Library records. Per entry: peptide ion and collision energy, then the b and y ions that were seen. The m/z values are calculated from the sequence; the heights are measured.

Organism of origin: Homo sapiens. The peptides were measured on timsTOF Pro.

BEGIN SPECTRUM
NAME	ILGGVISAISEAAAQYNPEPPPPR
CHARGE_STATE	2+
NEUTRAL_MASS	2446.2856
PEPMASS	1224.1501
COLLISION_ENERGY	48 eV
# MZ Abund Ion
440.287 0.53 b5
466.277 1.00 y4
563.330 0.70 y5
711.440 0.49 b8
789.425 0.46 y7
824.524 0.49 b9
903.468 0.49 y8
1040.599 0.39 b11
1066.532 0.62 y9
1111.636 0.30 b12
1182.673 0.49 b13
1253.710 0.52 b14
1336.664 0.07 y12
1381.769 0.66 b15
1536.744 0.50 y14
END SPECTRUM

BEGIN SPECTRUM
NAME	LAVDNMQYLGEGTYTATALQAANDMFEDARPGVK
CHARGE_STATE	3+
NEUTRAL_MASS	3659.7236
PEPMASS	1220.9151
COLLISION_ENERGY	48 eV
# MZ Abund Ion
284.197 0.43 b3
399.224 0.52 b4
400.255 0.42 y4
513.267 0.68 b5
556.357 0.12 y5
627.394 0.34 y6
644.307 0.22 b6
725.343 0.65 y13(2+)
772.366 0.24 b7
881.433 0.42 y16(2+)
935.429 0.16 b8
1048.513 0.28 b9
1135.050 0.39 y21(2+)
1185.573 0.58 y22(2+)
1214.084 0.18 y23(2+)
1234.577 1.00 b11
1278.605 0.51 y24(2+)
1307.116 0.36 y25(2+)
1378.642 0.28 y12
1445.190 0.36 y27(2+)
END SPECTRUM

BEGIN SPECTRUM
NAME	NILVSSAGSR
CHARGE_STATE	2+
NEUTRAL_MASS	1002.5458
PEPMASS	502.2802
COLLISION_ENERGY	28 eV
# MZ Abund Ion
228.134 0.05 b2
262.151 0.03 y2
319.172 0.03 y3
341.218 0.16 b3
390.210 0.04 y4
440.287 0.05 b4
477.242 0.18 y5
564.274 0.75 y6
614.351 0.03 b6
663.342 1.00 y7
776.426 1.00 y8
889.510 0.03 y9
END SPECTRUM

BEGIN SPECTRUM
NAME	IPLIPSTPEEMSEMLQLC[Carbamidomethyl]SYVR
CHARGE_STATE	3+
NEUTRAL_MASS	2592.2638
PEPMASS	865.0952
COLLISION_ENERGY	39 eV
# MZ Abund Ion
274.187 0.56 y2
324.228 0.51 b3
437.251 0.39 y3
437.312 1.00 b4
524.283 0.62 y4
621.397 0.50 b6
684.313 0.82 y5
722.445 0.73 b7
797.397 0.66 y6
925.456 0.90 y7
936.420 0.35 y15(2+)
948.540 0.53 b9
1038.540 0.20 y8
1077.583 0.56 b10
1078.987 0.45 y18(2+)
1169.581 0.40 y9
1208.623 0.63 b11
1295.655 0.72 b12
1298.623 0.41 y10
1385.655 0.19 y11
1424.698 0.43 b13
END SPECTRUM

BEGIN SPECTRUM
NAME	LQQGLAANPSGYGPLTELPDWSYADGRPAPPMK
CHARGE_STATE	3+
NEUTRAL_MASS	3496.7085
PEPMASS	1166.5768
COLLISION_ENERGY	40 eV
# MZ Abund Ion
427.230 0.64 b4
540.314 0.75 b5
611.351 0.89 b6
682.388 0.90 b7
738.359 0.99 y13(2+)
796.431 0.52 b8
844.398 1.00 y15(2+)
853.471 0.20 y8
980.516 0.46 b10
1015.986 0.61 y18(2+)
1039.535 0.34 y10
1121.054 0.51 y20(2+)
1149.565 0.78 y21(2+)
1351.650 0.82 y25(2+)
1408.671 0.44 y26(2+)
1467.759 0.24 b15
END SPECTRUM

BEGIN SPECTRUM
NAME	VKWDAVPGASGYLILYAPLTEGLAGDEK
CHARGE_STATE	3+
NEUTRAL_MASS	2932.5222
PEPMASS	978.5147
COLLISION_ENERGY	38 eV
# MZ Abund Ion
534.777 0.33 b11(2+)
565.290 0.69 y11(2+)
600.314 0.26 b5
600.809 0.36 y12(2+)
616.309 0.60 b12(2+)
672.851 1.00 b13(2+)
689.346 0.23 y7
699.382 0.29 b6
729.393 0.61 b14(2+)
785.935 0.34 b15(2+)
795.425 0.36 y15(2+)
796.435 0.49 b7
818.389 0.40 y8
853.457 0.43 b8
867.467 0.30 b16(2+)
902.985 0.28 b17(2+)
919.437 0.23 y9
933.498 0.27 y17(2+)
951.512 0.43 b18(2+)
1011.526 0.29 b10
1032.521 0.21 y10
1058.578 0.25 b20(2+)
1069.554 0.16 y21(2+)
1118.081 0.18 y22(2+)
1123.099 0.37 b21(2+)
1129.573 0.94 y11
1200.611 0.29 y12
1353.687 0.40 y26(2+)
1363.674 0.21 y13
1476.758 0.18 y14
END SPECTRUM

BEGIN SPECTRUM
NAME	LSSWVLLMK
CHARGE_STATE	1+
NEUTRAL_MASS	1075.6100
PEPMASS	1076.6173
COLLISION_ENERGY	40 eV
# MZ Abund Ion
391.237 0.92 y3
474.235 1.00 b4
504.321 0.89 y4
573.303 0.65 b5
686.387 0.58 b6
799.471 0.76 b7
930.512 0.46 b8
END SPECTRUM

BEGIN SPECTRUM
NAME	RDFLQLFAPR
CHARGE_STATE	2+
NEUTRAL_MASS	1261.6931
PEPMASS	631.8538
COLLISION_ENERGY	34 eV
# MZ Abund Ion
272.172 0.70 y2
419.204 0.48 b3
490.277 0.37 y4
532.288 0.76 b4
603.361 0.19 y5
660.346 0.91 b5
731.420 0.47 y6
773.430 0.46 b6
844.504 0.57 y7
920.499 0.31 b7
991.536 0.60 b8
991.572 0.66 y8
1088.589 1.00 b9
1106.599 0.19 y9
END SPECTRUM

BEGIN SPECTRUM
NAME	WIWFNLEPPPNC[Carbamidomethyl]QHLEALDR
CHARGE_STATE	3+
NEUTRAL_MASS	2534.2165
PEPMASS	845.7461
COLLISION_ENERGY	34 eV
# MZ Abund Ion
300.171 1.00 b2
474.267 0.64 y4
486.250 0.43 b3
571.275 0.44 y9(2+)
633.318 0.39 b4
716.394 0.51 y6
725.349 0.62 y12(2+)
747.361 0.81 b5
773.875 0.64 y13(2+)
838.396 0.29 y14(2+)
853.453 0.20 y7
860.445 0.39 b6
951.960 0.49 y16(2+)
981.511 0.36 y8
989.488 0.06 b7
1025.494 0.36 y17(2+)
1031.486 0.30 b16(2+)
1118.534 0.55 y18(2+)
1449.690 0.33 y12
END SPECTRUM

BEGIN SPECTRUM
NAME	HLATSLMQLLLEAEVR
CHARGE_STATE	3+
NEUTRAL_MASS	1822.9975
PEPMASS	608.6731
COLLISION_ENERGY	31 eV
# MZ Abund Ion
251.150 0.35 b2
274.187 0.38 y2
358.701 0.38 y6(2+)
403.230 0.38 y3
423.235 0.26 b4
474.267 0.33 y4
498.271 0.39 b9(2+)
554.813 0.48 b10(2+)
603.310 0.35 y5
623.351 0.59 b6
701.392 0.32 y12(2+)
716.394 0.94 y6
754.392 0.32 b7
829.478 1.00 y7
882.450 0.62 b8
942.562 0.29 y8
995.534 0.50 b9
1070.620 0.55 y9
1108.618 0.37 b10
END SPECTRUM

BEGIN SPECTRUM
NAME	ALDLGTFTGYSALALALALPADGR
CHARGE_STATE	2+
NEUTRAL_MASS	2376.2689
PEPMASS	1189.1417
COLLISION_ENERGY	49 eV
# MZ Abund Ion
413.239 0.48 b4
418.204 0.67 y4
515.257 1.00 y5
628.341 0.61 y6
699.378 0.77 y7
718.377 0.27 b7
812.462 0.62 y8
819.425 0.30 b8
876.446 0.79 b9
883.500 0.79 y9
996.584 0.51 y10
1039.510 0.56 b10
1067.621 0.31 y11
1126.542 0.39 b11
1180.705 0.38 y12
1197.579 0.47 b12
1251.742 0.17 y13
1338.774 0.29 y14
1381.700 0.22 b14
1501.837 0.17 y15
1558.859 0.28 y16
END SPECTRUM

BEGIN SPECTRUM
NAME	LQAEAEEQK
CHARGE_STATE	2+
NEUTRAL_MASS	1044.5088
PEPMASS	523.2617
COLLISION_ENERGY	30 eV
# MZ Abund Ion
242.150 0.62 b2
313.187 0.66 b3
533.257 0.34 y4
604.294 1.00 y5
733.336 0.46 y6
804.373 0.88 y7
899.411 0.16 b8
932.432 0.50 y8
END SPECTRUM